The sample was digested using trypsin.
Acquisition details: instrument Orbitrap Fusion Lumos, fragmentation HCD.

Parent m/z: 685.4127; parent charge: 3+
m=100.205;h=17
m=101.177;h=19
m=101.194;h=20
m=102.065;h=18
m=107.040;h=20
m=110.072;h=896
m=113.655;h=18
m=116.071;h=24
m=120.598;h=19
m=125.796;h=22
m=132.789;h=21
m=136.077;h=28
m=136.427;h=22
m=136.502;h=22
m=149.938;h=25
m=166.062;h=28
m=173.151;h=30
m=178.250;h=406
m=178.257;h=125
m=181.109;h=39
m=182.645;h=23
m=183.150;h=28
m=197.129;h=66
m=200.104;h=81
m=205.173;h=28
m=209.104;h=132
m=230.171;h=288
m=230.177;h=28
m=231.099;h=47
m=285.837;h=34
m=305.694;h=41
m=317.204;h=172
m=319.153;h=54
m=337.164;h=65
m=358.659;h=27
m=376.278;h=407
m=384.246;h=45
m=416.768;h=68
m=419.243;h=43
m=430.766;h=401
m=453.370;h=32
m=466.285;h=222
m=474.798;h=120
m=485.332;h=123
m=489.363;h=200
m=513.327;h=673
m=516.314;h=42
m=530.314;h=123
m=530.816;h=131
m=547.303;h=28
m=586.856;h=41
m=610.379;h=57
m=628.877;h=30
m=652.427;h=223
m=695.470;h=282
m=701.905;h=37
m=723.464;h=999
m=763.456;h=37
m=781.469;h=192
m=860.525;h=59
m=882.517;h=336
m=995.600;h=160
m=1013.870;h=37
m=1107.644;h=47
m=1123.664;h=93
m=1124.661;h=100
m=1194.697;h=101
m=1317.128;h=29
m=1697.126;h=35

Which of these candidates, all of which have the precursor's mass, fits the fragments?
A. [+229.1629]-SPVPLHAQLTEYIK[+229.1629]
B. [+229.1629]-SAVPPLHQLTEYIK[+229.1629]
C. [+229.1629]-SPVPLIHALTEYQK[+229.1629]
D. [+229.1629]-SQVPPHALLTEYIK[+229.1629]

The peptide is [+229.1629]-SPVPLHAQLTEYIK[+229.1629] (A). b and y ions matched to peaks: 18 for A, 12 for B, 5 for C and 10 for D.

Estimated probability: 0.99
Fragment matches: immonium H (110.072) | immonium Y (136.077) | internal HA-CO (181.109) | internal PV (197.129) | internal AQ (200.104) | internal HA (209.104) | intact tag (230.171) | internal TE (231.099) | b1 (317.204) | internal HAQ (337.164) | y1 (376.278) | internal PLHA (419.243) | b6 2+ (430.766) | b7 2+ (466.285) | a3 (485.332) | y2 (489.363) | b3 (513.327) | b8 2+ (530.314) | b8 2+ 13C (530.816) | internal PLHAQ (547.303) | b9 2+ (586.856) | b4 (610.379) | y3 (652.427) | a5 (695.470) | b11 2+ (701.905) | b5 (723.464) | y4-H2O (763.456) | y4 (781.469) | b6 (860.525) | y5 (882.517) | y6 (995.600) | y7 (1123.664) | y7 13C (1124.661) | y8 (1194.697)